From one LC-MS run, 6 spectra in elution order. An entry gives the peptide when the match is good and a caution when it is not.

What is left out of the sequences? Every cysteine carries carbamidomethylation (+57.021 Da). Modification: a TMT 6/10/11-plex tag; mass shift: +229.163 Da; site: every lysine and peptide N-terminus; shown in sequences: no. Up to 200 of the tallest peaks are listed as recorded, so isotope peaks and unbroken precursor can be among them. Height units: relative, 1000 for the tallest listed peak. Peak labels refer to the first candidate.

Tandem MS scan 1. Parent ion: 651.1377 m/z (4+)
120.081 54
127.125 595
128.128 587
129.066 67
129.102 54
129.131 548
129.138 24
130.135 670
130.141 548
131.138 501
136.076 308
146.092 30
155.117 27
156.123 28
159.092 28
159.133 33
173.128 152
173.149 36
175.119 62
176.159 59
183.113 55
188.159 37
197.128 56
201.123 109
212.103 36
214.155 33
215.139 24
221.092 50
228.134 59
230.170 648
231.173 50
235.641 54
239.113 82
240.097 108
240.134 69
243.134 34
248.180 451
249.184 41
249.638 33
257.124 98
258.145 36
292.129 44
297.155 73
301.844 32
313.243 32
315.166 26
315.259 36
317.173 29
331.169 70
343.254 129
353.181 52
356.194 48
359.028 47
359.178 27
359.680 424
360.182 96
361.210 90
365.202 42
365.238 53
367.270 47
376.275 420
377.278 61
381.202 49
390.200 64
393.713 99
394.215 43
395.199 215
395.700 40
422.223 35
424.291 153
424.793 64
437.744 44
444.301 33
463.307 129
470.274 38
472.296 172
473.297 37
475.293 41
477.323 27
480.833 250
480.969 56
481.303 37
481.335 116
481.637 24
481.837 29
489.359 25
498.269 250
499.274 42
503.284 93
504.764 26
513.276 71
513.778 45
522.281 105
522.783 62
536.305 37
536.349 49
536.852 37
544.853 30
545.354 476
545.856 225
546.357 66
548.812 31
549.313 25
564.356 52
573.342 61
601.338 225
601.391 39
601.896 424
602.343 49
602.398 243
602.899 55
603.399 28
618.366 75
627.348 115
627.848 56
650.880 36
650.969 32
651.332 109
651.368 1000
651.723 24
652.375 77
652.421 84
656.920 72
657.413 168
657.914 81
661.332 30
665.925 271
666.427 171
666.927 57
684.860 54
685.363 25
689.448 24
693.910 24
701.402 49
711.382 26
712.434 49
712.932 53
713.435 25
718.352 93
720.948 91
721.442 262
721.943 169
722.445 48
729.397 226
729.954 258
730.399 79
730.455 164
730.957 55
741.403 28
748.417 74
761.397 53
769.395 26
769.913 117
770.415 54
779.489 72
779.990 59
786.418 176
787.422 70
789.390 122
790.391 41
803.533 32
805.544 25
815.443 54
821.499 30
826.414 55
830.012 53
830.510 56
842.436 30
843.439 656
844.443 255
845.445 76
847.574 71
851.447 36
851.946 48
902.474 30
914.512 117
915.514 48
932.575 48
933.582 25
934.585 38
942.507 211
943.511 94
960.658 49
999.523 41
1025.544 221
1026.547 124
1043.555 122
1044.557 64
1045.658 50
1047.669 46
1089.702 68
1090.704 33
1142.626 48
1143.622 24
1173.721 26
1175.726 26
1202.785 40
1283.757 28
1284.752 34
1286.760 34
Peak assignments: 127.13 is tag reporter; 128.13 is tag reporter; 129.13 is tag reporter; 129.14 is tag reporter; 130.14 is tag reporter; 130.14 is tag reporter; 131.14 is tag reporter; 173.13 is VT-28 internal; 183.11 is VT-18 internal; 201.12 is VT internal; 215.14 is IE-28 internal; 228.13 is VQ internal; 230.17 is whole tag; 231.17 is whole tag M+1; 240.13 is GVT-18 internal; 243.13 is IE internal; 257.12 is QQ internal; 258.15 is GVT internal; 315.17 is GGVT internal; 315.26 is a1; 343.25 is b1; 356.19 is VQQ internal; 367.27 is y2(2+); 376.28 is y1; 377.28 is y1 M+1; 424.29 is y3(2+); 424.79 is y3(2+) M+1; 444.30 is a2; 472.30 is b2; 473.30 is b2 M+1; 480.83 is y4(2+); 481.34 is y4(2+) M+1; 481.84 is y4(2+) M+2; 536.35 is y5-18(2+); 536.85 is y5-18(2+) M+1; 545.35 is y5(2+); 545.86 is y5(2+) M+1; 546.36 is y5(2+) M+2; 573.34 is a3; 601.34 is b3; 601.90 is y6(2+); 602.34 is b3 M+1; 602.40 is y6(2+) M+1; 602.90 is y6(2+) M+2; 603.40 is y6(2+) M+3; 650.88 is p(4+); 656.92 is y7-18(2+); 657.41 is y7-17(2+); 657.91 is y7-17(2+) M+1; 665.93 is y7(2+); 666.43 is y7(2+) M+1; 666.93 is y7(2+) M+2; 701.40 is a4; 711.38 is b4-18; 720.95 is y8-18(2+); 721.44 is y8-17(2+); 721.94 is y8-17(2+) M+1; 722.45 is y8-17(2+) M+2; 729.40 is b4; 729.95 is y8(2+); 730.40 is b4 M+1; 730.46 is y8(2+) M+1; 730.96 is y8(2+) M+2; 769.40 is b5-17; 779.49 is y9(2+); 779.99 is y9(2+) M+1; 786.42 is b5; 787.42 is b5 M+1; 815.44 is a6; 821.50 is y10-17(2+); 826.41 is b6-17; 830.01 is y10(2+); 830.51 is y10(2+) M+1; 843.44 is b6; 844.44 is b6 M+1; 845.45 is b6 M+2; 847.57 is y3; 914.51 is a7; 915.51 is a7 M+1; 942.51 is b7; 943.51 is b7 M+1; 960.66 is y4; 1025.54 is b8-18; 1026.55 is b8-18 M+1; 1043.56 is b8; 1044.56 is b8 M+1; 1089.70 is y5; 1090.70 is y5 M+1; 1142.63 is b9; 1143.62 is b9 M+1; 1202.79 is y6
Interpretation: LEEQGGVTVQQIEINKK as its M+1 isotope
Confidence: confident
Mods: only the fixed ones | Elemental formula: C106[13C]12H201N26[15N]3O35 | Share of listed intensity explained: 64% | Stretches of unproven order: none

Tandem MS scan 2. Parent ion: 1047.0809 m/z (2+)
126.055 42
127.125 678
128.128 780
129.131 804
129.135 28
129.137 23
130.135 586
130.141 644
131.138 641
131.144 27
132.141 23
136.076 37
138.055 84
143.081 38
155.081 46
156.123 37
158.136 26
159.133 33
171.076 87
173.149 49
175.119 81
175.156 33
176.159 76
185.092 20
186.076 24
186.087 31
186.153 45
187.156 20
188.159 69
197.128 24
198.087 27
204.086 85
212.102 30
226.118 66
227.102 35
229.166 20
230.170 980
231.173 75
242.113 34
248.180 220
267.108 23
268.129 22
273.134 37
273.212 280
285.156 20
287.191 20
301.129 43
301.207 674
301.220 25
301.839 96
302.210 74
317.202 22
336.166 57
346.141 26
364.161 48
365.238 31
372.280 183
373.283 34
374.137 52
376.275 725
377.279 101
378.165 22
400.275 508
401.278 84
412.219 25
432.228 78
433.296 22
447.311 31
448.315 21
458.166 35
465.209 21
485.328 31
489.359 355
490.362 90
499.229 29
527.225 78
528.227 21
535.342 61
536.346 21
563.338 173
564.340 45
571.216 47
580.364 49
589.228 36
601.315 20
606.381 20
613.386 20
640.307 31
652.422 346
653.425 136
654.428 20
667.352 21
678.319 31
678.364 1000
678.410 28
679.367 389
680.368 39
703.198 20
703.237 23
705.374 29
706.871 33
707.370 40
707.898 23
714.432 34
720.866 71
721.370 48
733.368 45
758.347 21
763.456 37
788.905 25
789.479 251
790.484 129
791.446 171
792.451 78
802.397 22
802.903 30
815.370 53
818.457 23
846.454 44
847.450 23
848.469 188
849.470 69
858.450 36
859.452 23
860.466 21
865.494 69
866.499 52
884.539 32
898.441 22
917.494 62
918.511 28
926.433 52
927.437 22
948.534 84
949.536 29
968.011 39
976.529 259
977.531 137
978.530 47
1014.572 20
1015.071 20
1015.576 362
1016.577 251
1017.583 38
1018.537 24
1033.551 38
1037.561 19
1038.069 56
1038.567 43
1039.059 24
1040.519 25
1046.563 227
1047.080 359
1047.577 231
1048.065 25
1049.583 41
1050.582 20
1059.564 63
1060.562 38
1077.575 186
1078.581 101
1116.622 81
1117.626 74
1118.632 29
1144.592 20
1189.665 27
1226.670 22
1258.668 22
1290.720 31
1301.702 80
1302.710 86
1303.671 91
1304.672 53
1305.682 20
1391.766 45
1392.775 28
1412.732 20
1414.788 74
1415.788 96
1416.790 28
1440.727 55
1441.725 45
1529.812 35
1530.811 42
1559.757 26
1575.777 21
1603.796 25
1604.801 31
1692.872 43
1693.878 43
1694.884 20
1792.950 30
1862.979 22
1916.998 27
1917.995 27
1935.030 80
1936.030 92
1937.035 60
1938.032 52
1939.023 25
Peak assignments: 127.13 is tag reporter; 128.13 is tag reporter; 129.13 is tag reporter; 129.14 is tag reporter; 129.14 is tag reporter; 130.14 is tag reporter; 130.14 is tag reporter; 131.14 is tag reporter; 131.14 is tag reporter; 132.14 is tag reporter M+1; 136.08 is imm(Y); 186.09 is GQ internal; 227.10 is PE internal; 230.17 is whole tag; 231.17 is whole tag M+1; 267.11 is EH internal; 273.13 is HY-28 internal; 273.21 is a1; 301.13 is HY internal; 301.21 is b1; 302.21 is b1 M+1; 364.16 is PEH internal; 372.28 is a2; 373.28 is a2 M+1; 376.28 is y1; 377.28 is y1 M+1; 378.17 is VYD internal; 400.28 is b2; 401.28 is b2 M+1; 465.21 is TPEH internal; 489.36 is y2; 490.36 is y2 M+1; 527.23 is PEHY internal; 528.23 is PEHY internal M+1; 535.34 is a3; 536.35 is a3 M+1; 563.34 is b3; 564.34 is b3 M+1; 640.31 is PEHYI internal; 652.42 is y3; 653.43 is y3 M+1; 654.43 is y3 M+2; 678.36 is b4; 679.37 is b4 M+1; 680.37 is b4 M+2; 707.90 is y10(2+); 720.87 is b11(2+); 721.37 is b11(2+) M+1; 763.46 is a5; 789.48 is y4; 790.48 is y4 M+1; 791.45 is b5; 792.45 is b5 M+1; 802.40 is b12(2+); 802.90 is b12(2+) M+1; 848.47 is b6; 849.47 is b6 M+1; 948.53 is a7; 949.54 is a7 M+1; 976.53 is b7; 977.53 is b7 M+1; 978.53 is b7 M+2; 1015.58 is y6; 1016.58 is y6 M+1; 1017.58 is y6 M+2; 1037.56 is p-18(2+); 1038.07 is p-17(2+); 1038.57 is p-17(2+) M+1; 1049.58 is a8; 1050.58 is a8 M+1; 1059.56 is b8-18; 1060.56 is b8-18 M+1; 1077.58 is b8; 1078.58 is b8 M+1; 1116.62 is y7; 1117.63 is y7 M+1; 1118.63 is y7 M+2; 1226.67 is y8-18; 1301.70 is y9; 1302.71 is y9 M+1; 1303.67 is b10; 1304.67 is b10 M+1; 1305.68 is b10 M+2; 1412.73 is a11; 1414.79 is y10; 1415.79 is y10 M+1; 1416.79 is y10 M+2; 1440.73 is b11; 1441.73 is b11 M+1; 1529.81 is y11; 1530.81 is y11 M+1; 1603.80 is b12; 1604.80 is b12 M+1; 1692.87 is y12; 1693.88 is y12 M+1; 1694.88 is y12 M+2
Interpretation: AVYDLGQTPEHYIK as its M+1 isotope
Confidence: confident
Mods: only the fixed ones | Elemental formula: C91[13C]8H152N20[15N]2O27 | Share of listed intensity explained: 76% | Stretches of unproven order: P9-E10

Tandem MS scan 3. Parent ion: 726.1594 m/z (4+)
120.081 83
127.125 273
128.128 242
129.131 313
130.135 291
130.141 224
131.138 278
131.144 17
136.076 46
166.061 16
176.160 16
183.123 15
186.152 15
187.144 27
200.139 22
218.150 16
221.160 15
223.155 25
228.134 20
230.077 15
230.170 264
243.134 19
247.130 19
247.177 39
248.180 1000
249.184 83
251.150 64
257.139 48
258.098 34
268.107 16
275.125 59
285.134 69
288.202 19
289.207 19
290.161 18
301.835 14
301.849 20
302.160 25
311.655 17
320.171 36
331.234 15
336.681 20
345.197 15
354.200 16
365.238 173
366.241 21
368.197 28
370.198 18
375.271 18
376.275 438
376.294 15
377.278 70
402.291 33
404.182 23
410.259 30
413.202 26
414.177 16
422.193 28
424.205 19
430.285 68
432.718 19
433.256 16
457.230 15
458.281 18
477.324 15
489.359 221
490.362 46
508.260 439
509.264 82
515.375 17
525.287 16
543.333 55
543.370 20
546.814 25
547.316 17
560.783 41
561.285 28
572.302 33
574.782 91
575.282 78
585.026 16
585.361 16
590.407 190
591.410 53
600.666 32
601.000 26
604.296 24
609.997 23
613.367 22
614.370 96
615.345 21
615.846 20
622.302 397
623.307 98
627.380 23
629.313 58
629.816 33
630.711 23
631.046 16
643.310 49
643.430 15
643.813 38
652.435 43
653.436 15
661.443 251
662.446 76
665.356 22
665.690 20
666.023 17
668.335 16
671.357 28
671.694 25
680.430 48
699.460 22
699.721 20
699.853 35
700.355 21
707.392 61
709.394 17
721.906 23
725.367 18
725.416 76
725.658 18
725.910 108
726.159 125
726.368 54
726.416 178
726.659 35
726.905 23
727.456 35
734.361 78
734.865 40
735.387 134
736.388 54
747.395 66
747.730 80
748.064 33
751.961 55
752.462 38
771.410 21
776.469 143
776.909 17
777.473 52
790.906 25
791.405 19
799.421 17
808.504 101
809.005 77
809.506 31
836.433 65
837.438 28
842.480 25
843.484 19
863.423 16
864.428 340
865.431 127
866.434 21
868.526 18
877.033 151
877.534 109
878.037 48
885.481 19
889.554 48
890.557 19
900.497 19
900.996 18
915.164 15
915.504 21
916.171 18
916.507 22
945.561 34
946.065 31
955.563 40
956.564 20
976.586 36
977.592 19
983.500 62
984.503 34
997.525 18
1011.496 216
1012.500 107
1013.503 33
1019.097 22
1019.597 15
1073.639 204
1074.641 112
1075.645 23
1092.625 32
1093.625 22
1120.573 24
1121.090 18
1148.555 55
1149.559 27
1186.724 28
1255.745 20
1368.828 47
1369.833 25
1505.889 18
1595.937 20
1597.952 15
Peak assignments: 120.08 is imm(F); 127.13 is tag reporter; 128.13 is tag reporter; 129.13 is tag reporter; 130.14 is tag reporter; 130.14 is tag reporter; 131.14 is tag reporter; 131.14 is tag reporter; 136.08 is imm(Y); 230.17 is whole tag; 365.24 is a1; 366.24 is a1 M+1; 413.20 is PSLD internal; 414.18 is EFH internal; 422.19 is FHH internal; 508.26 is b2; 509.26 is b2 M+1; 574.78 is b7(2+); 575.28 is b7(2+) M+1; 604.30 is b3-18; 622.30 is b3; 623.31 is b3 M+1; 643.31 is b8(2+); 643.43 is ATLK internal; 643.81 is b8(2+) M+1; 699.85 is b9(2+); 700.36 is b9(2+) M+1; 707.39 is a4; 734.36 is b10-18(2+); 734.87 is b10-18(2+) M+1; 735.39 is b4; 736.39 is b4 M+1; 790.91 is b11-18(2+); 791.41 is b11-18(2+) M+1; 836.43 is a5; 837.44 is a5 M+1; 864.43 is b5; 865.43 is b5 M+1; 866.43 is b5 M+2; 983.50 is a6; 984.50 is a6 M+1; 1011.50 is b6; 1012.50 is b6 M+1; 1013.50 is b6 M+2; 1148.56 is b7; 1149.56 is b7 M+1
Interpretation: YDNLEFHHLSIPSLDATLKAR as its M+3 isotope
Confidence: likely

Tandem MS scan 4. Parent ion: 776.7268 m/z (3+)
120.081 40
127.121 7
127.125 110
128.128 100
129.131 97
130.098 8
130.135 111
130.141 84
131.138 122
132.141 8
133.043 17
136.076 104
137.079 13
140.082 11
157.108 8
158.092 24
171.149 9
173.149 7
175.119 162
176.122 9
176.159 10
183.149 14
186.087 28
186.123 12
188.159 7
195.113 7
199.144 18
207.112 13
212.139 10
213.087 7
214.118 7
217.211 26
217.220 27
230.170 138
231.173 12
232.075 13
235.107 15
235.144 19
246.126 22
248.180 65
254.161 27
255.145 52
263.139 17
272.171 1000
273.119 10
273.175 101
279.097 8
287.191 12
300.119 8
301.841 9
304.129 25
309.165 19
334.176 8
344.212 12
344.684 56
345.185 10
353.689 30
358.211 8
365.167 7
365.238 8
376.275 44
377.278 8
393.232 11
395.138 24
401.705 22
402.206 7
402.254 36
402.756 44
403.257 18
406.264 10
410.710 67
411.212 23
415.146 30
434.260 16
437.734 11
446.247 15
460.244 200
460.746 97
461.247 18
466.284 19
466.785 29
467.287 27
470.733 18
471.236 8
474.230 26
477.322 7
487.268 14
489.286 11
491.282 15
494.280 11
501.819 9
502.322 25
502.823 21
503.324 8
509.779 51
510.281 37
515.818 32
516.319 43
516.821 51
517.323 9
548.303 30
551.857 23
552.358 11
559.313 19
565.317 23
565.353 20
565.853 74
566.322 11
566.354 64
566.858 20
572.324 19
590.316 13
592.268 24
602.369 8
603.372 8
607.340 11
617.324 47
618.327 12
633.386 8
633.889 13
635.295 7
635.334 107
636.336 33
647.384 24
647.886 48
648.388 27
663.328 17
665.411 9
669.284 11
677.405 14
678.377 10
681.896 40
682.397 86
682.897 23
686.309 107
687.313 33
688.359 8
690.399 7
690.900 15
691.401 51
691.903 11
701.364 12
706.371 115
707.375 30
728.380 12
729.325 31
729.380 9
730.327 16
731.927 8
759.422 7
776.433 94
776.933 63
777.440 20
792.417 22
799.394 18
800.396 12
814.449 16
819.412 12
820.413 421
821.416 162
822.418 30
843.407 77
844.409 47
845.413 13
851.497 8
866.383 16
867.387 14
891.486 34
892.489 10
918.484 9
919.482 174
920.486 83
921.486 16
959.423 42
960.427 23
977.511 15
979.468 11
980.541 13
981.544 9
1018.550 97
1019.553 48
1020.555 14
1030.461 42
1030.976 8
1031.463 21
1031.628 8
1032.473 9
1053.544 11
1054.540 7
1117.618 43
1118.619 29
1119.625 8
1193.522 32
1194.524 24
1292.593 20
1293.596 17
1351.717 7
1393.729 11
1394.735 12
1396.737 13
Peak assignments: 120.08 is imm(F); 127.12 is tag reporter; 127.13 is tag reporter; 128.13 is tag reporter; 129.13 is tag reporter; 130.14 is tag reporter; 130.14 is tag reporter; 131.14 is tag reporter; 132.14 is tag reporter M+1; 136.08 is imm(Y); 137.08 is imm(Y) M+1; 157.11 is y1-18; 158.09 is y1-17; 175.12 is y1; 176.12 is y1 M+1; 230.17 is whole tag; 231.17 is whole tag M+1; 273.12 is y2-17; 365.17 is y6(2+); 365.24 is a1; 393.23 is b1; 466.28 is a2; 494.28 is b2; 565.32 is b3; 566.32 is b3 M+1; 592.27 is y5; 728.38 is b4; 729.33 is y6; 729.38 is b4 M+1; 730.33 is y6 M+1; 843.41 is b5; 844.41 is b5 M+1; 845.41 is b5 M+2; 866.38 is y7; 867.39 is y7 M+1; 979.47 is y8; 1053.54 is b7; 1054.54 is b7 M+1
Interpretation: YTAYDPIFFLHHSNTDR as its M+2 isotope
Confidence: probable
Mods: only the fixed ones | Elemental formula: C105[13C]4H153N26[15N]O30 | Share of listed intensity explained: 21% | Stretches of unproven order: P6-I7, S13-D16

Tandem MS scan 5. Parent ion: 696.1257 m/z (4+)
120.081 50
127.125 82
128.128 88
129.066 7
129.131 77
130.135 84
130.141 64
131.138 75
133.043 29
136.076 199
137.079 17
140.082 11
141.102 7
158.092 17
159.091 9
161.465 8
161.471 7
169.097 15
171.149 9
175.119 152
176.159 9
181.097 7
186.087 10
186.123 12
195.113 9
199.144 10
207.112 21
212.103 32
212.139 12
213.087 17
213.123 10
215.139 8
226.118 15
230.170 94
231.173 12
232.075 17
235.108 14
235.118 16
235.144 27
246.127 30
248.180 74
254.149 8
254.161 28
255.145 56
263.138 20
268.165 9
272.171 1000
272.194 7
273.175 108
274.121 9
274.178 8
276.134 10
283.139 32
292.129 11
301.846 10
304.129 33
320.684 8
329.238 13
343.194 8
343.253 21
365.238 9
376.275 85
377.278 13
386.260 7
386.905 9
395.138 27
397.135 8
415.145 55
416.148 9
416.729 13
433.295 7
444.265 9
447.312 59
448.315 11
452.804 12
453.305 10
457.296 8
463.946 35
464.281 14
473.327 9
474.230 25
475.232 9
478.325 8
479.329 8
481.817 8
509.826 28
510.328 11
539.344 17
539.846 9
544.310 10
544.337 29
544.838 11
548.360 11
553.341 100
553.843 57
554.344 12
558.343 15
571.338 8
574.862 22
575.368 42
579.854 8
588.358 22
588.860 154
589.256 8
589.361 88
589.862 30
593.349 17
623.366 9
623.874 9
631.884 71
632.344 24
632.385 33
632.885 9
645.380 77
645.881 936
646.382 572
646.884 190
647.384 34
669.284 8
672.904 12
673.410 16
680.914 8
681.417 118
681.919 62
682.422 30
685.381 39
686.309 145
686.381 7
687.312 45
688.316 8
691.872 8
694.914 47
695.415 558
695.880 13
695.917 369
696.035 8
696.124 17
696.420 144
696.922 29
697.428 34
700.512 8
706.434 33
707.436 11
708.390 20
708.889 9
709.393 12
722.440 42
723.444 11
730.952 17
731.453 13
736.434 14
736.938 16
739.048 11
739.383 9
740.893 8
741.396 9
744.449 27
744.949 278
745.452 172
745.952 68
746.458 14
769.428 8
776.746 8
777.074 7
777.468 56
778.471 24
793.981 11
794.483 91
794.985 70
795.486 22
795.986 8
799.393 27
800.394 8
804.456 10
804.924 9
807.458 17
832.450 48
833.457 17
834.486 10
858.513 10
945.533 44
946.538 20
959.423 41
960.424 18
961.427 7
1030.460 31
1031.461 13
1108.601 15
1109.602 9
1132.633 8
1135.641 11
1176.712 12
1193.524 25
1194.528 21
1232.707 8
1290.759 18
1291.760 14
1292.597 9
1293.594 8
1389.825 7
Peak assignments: 120.08 is imm(F); 127.13 is tag reporter; 128.13 is tag reporter; 129.13 is tag reporter; 130.14 is tag reporter; 130.14 is tag reporter; 131.14 is tag reporter; 133.04 is imm(C(cam)); 136.08 is imm(Y); 137.08 is imm(Y) M+1; 158.09 is y1-17; 171.15 is VV-28 internal; 175.12 is y1; 186.09 is AN internal; 199.14 is VV internal; 207.11 is YA-28 internal; 213.09 is PD internal; 230.17 is whole tag; 231.17 is whole tag M+1; 232.08 is AC internal; 235.11 is YA internal; 235.14 is VY-28 internal; 246.13 is CL-28 internal; 254.16 is y2-18; 255.15 is y2-17; 263.14 is VY internal; 272.17 is y2; 273.18 is y2 M+1; 274.12 is CL internal; 274.18 is y2 M+2; 343.25 is b1; 395.14 is YAC internal; 415.15 is PDSD internal; 416.15 is PDSD internal M+1; 452.80 is b4(2+); 453.31 is b4(2+) M+1; 474.23 is y4; 475.23 is y4 M+1; 509.83 is b6(2+); 510.33 is b6(2+) M+1; 544.34 is b7-18(2+); 544.84 is b7-18(2+) M+1; 553.34 is b7(2+); 553.84 is b7(2+) M+1; 554.34 is b7(2+) M+2; 579.85 is b8-18(2+); 588.86 is b8(2+); 589.26 is y5; 589.36 is b8(2+) M+1; 589.86 is b8(2+) M+2; 645.88 is b9(2+); 646.38 is b9(2+) M+1; 646.88 is b9(2+) M+2; 647.38 is b9(2+) M+3; 669.28 is y6-17; 686.31 is y6; 687.31 is y6 M+1; 688.32 is y6 M+2; 700.51 is b2; 736.43 is b11-17(2+); 736.94 is b11-17(2+) M+1; 744.95 is b11(2+); 745.45 is b11(2+) M+1; 745.95 is b11(2+) M+2; 746.46 is b11(2+) M+3; 794.48 is b12(2+); 794.99 is b12(2+) M+1; 795.49 is b12(2+) M+2; 795.99 is b12(2+) M+3; 799.39 is y7; 800.39 is y7 M+1; 959.42 is y8; 960.42 is y8 M+1; 961.43 is y8 M+2; 1030.46 is y9; 1031.46 is y9 M+1; 1176.71 is b8; 1193.52 is y10; 1194.53 is y10 M+1; 1290.76 is b9; 1291.76 is b9 M+1; 1292.60 is y11; 1293.59 is y11 M+1; 1389.83 is b10
Interpretation: LKGFGGSANVVVYACLPDSDPR as its M+1 isotope
Confidence: confident
Mods: only the fixed ones | Elemental formula: C118[13C]8H200N30[15N]2O36S | Share of listed intensity explained: 65% | Stretches of unproven order: G3-F4, S19-D20

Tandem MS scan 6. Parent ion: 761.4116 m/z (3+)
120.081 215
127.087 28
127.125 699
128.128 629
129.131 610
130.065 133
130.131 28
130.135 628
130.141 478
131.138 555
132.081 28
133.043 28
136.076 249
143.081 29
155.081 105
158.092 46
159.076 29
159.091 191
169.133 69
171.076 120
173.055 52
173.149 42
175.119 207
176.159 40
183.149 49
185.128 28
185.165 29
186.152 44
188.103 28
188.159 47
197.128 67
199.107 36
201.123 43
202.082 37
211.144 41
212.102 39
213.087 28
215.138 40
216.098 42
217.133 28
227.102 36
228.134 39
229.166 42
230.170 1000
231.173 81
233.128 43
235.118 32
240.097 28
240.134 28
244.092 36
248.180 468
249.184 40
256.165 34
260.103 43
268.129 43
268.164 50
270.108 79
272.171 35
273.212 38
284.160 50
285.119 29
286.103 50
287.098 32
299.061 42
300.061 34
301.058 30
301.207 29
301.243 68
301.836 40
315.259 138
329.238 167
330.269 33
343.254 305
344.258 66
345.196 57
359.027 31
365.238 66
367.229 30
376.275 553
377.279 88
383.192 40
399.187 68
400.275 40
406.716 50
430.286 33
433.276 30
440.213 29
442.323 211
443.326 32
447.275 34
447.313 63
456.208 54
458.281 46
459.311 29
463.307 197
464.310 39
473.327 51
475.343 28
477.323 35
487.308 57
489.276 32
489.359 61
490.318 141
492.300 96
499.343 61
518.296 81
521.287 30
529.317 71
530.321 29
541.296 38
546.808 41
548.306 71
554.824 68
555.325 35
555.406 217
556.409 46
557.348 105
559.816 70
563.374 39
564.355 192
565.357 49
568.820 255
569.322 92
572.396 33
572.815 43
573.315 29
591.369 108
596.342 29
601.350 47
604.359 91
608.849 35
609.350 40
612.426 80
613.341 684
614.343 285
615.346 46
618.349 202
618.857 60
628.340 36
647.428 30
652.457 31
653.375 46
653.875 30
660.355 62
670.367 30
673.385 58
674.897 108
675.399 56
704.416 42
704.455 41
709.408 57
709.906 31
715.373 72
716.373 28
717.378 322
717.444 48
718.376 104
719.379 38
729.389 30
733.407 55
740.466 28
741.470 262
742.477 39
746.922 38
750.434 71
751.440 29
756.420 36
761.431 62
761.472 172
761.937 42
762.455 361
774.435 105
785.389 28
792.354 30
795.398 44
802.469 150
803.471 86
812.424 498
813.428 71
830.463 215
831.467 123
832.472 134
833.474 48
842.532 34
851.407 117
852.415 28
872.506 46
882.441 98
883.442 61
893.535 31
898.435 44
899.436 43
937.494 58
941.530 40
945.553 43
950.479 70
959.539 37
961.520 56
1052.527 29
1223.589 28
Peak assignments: 127.13 is tag reporter; 128.13 is tag reporter; 129.13 is tag reporter; 130.13 is tag reporter; 130.14 is tag reporter; 130.14 is tag reporter; 131.14 is tag reporter; 136.08 is imm(Y); 159.09 is imm(W); 230.17 is whole tag; 231.17 is whole tag M+1; 315.26 is a1; 343.25 is b1; 344.26 is b1 M+1; 376.28 is y1; 377.28 is y1 M+1; 400.28 is b2; 459.31 is a3; 487.31 is b3; 490.32 is y2; 601.35 is y3-17; 673.39 is b4; 717.44 is y4; 756.42 is b5-18; 774.44 is b5; 832.47 is y5; 833.47 is y5 M+1; 937.49 is b6; 945.55 is y6; 1052.53 is b7; 1223.59 is b9
Interpretation: IGSWTYN(deam)GNILDVQNK as its M+1 isotope
Confidence: likely
Runners-up: IGSWTYNGN(deam)ILDVQNK as its M+1 isotope [unlikely]

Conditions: Organism: Haliotis discus hannai. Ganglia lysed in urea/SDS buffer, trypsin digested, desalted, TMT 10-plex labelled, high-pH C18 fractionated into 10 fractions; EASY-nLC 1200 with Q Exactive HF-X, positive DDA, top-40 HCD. Conditions of this sample: run type: fraction series; material: cerebral ganglion; time of day: 00:00 (group D) and 12:00 (group L) mixed in TMT set. The protease used was trypsin. Fragmentation method: HCD.